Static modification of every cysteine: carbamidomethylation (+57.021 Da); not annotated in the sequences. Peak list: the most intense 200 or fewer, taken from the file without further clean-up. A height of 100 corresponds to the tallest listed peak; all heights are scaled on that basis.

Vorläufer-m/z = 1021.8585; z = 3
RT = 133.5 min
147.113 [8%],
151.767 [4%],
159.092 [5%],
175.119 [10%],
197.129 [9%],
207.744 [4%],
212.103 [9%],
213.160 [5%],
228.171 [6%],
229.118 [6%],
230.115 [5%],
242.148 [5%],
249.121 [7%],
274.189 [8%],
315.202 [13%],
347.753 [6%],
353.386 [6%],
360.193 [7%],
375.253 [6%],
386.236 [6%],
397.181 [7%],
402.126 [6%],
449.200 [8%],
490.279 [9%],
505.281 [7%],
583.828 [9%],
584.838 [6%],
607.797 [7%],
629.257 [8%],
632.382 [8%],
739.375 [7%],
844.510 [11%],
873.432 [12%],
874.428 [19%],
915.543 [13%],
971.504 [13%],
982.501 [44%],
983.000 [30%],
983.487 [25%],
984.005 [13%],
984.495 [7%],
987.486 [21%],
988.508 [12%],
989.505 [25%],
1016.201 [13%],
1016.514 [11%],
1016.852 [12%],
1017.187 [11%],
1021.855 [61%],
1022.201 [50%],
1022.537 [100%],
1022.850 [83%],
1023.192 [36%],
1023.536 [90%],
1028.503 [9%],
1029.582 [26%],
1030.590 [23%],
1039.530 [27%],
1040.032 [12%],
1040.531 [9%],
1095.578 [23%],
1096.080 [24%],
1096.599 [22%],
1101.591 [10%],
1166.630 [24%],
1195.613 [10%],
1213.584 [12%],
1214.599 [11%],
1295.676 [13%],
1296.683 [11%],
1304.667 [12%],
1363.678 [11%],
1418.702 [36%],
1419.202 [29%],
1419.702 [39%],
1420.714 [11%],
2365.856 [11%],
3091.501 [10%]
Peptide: no reliable match
Observed mass: 3062.554 Da

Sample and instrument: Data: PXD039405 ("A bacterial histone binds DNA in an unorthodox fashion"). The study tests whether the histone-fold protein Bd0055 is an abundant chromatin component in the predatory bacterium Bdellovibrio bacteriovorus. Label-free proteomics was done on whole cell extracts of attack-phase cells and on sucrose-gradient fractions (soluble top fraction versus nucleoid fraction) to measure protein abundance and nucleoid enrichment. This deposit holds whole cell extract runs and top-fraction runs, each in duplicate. Sample details: organism: Bdellovibrio bacteriovorus; material: cells; extract: whole cell extract; method: Q Exactive, HCD, 120 min gradient. Enzyme: trypsin. Precursors were fragmented using HCD.